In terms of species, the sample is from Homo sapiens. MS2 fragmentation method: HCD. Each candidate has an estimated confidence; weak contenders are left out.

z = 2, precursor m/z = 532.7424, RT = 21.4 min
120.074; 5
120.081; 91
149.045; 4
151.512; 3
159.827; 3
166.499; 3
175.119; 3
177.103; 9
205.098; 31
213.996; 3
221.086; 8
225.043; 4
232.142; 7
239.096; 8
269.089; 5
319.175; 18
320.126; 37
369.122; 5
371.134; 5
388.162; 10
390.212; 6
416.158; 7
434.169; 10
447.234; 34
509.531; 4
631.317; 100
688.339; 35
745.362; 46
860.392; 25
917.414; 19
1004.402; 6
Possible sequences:
1. FGDGGPSGASGR	firm, 99%
Precursor mass error: +1.8 ppm
From protein: Carboxypeptidase D (CPD, O75976)
Position in protein: 197-208
Organism: Homo sapiens
Precursor neutral mass: 1063.470 Da
Order not shown by the fragments: P6-S7
Peaks accounted for:
120.074; 5 <?>
120.081; 91 <imm. F>
149.045; 4 <?>
151.512; 3 <?>
159.827; 3 <?>
166.499; 3 <?>
175.119; 3 <y1>
177.103; 9 <a2>
205.098; 31 <b2>
213.996; 3 <?>
221.086; 8 <?>
225.043; 4 <?>
232.142; 7 <y2>
239.096; 8 <?>
269.089; 5 <?>
319.175; 18 <y3>
320.126; 37 <b3>
369.122; 5 <?>
371.134; 5 <?>
388.162; 10 <?>
390.212; 6 <y4>
416.158; 7 <b5-H2O>
434.169; 10 <b5>
447.234; 34 <y5>
509.531; 4 <?>
631.317; 100 <y7>
688.339; 35 <y8>
745.362; 46 <y9>
860.392; 25 <y10>
917.414; 19 <y11>
1004.402; 6 <?>